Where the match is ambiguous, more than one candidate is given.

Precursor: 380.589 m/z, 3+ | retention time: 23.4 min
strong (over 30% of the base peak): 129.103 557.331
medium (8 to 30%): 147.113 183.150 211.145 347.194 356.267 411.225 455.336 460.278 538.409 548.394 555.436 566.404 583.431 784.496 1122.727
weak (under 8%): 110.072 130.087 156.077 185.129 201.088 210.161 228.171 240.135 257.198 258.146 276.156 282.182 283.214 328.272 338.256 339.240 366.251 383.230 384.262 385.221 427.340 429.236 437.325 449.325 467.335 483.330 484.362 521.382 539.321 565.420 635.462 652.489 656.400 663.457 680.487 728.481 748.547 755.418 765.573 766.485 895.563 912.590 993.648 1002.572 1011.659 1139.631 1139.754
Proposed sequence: KVKKVPLAEK
Certainty: firm
Modified residues: none | Intensity explained: 79% | Bond coverage: 9 of 9 | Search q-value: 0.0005 | Source protein: Guanine nucleotide-binding protein G(s) subunit alpha isoforms XLas (GNAS, Q5JWF2) | Neutral mass: 1138.745 Da
Ion assignments: y1-18 at 129.103, y1-17 at 130.087, y1 at 147.113, int LA at 185.129, int AE at 201.088, b2-18 at 210.161, b2-17 at 211.145, b2 at 228.171, int KK at 257.198, y2-18 at 258.146, y2 at 276.156, int PLA at 282.182, b5-18^2 at 283.214, a3 at 328.272, b3-18 at 338.256, b3-17 at 339.240, y3 at 347.194, b3 at 356.267, int PLAE at 411.225, int VKKV at 455.336, y4 at 460.278, b4-17 at 467.335, b4 at 484.362, y5-18 at 539.321, a5 at 555.436, y5 at 557.331, b5-18 at 565.420, b5-17 at 566.404, b5 at 583.431, a6 at 652.489, y6 at 656.400, b6-17 at 663.457, b6 at 680.487, y7-18 at 766.485, y7 at 784.496, y8-17 at 895.563, y8 at 912.590, b9 at 993.648, y9 at 1011.659, parent at 1139.754

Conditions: Sample: Homo sapiens. Sample conditions: strain: ECN90 beta-cell line; material: pancreatic beta cells; treatment: interferon-alpha; fraction: odd HPLC fractions pool. Prep note: protease digestion skipped. Measured on Q Exactive HF.